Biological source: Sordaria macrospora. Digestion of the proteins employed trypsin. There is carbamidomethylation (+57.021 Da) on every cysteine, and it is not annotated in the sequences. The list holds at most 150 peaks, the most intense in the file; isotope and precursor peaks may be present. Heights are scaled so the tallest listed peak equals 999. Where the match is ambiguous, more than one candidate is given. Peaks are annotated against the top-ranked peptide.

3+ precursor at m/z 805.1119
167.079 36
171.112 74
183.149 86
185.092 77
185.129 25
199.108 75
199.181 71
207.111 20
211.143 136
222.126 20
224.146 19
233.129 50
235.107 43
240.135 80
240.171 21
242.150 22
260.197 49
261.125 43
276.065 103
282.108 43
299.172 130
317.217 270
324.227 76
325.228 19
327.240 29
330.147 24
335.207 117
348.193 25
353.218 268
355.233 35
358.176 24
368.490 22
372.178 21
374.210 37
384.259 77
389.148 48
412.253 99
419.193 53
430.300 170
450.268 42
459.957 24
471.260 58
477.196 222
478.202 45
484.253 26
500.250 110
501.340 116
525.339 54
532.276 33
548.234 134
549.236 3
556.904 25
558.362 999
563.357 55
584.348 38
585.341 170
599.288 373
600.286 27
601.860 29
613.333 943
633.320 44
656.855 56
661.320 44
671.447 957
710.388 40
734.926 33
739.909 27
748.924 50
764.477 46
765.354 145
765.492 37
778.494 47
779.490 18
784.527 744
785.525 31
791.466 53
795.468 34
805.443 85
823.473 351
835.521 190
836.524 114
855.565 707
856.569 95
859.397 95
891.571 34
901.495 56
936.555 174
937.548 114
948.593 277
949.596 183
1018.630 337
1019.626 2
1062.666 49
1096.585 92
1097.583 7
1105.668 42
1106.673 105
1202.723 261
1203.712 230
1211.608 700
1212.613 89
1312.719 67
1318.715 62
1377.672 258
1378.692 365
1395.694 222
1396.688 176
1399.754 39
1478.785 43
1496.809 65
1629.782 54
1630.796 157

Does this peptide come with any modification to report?
Yes. To be listed: cyclisation to pyroglutamate on the N-terminus.

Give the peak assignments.
y_2 +LK 260.197; y_3 +G 317.217; y_4 +I 430.300; y_5 +A 501.340; y_6 +G 558.362; y_7 +I 671.447; y_8 +L 784.527; y_9 +A 855.565; y_10 +Y 1018.630; y_11 +S 1105.668; y_12 +P 1202.723; y_12²⁺ 601.860; b_2 +[Gln->pyro-Glu]-QK 240.135; b_3 +L 353.218; b_4 +P 450.268; b_5 +Y 613.333; b_6 +P 710.388; b_7 +L 823.473; b_8 +L 936.555; b_9 +C 1096.585; b_10 +D 1211.608; b_12 +PS 1395.694; b_14 +YA 1629.782; y_8-NH3²⁺ 384.259; b_2-H2O 222.126; b_3-H2O 335.207; b_12-H2O 1377.672; a_5 585.341; int. IG 171.112; int. LP-CO 183.149; int. PS 185.092; int. AL 185.129; int. YA-CO 207.111; int. LP 211.143; int. PY-CO 233.129; int. YA 235.107; int. IGA 242.150; int. PY 261.125; int. CD 276.065; int. GAIG 299.172; int. PLL 324.227; int. YAL 348.193; int. ALIG 355.233; int. PYP 358.176; int. LPY 374.210; int. LCD 389.148; int. PSYA 419.193; int. LPYP 471.260; int. PSYAL 532.276; int. PYPLL 584.348; int. PLLCD 599.288; int. PLL isotope 325.228; y_8 isotope 785.525; y_9 isotope 856.569; y_10 isotope 1019.626; b_9 isotope 1097.583; b_10 isotope 1212.613; b_12 isotope 1396.688

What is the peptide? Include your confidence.
[Gln->pyro-Glu]-QKLPYPLLCDPSYALIGAIGLK
Certainty: 99%

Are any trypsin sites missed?
The chain stayed uncut after K2, which makes 1.

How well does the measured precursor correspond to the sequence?
The deviation from the calculated m/z of 805.1115 is +0.5 ppm.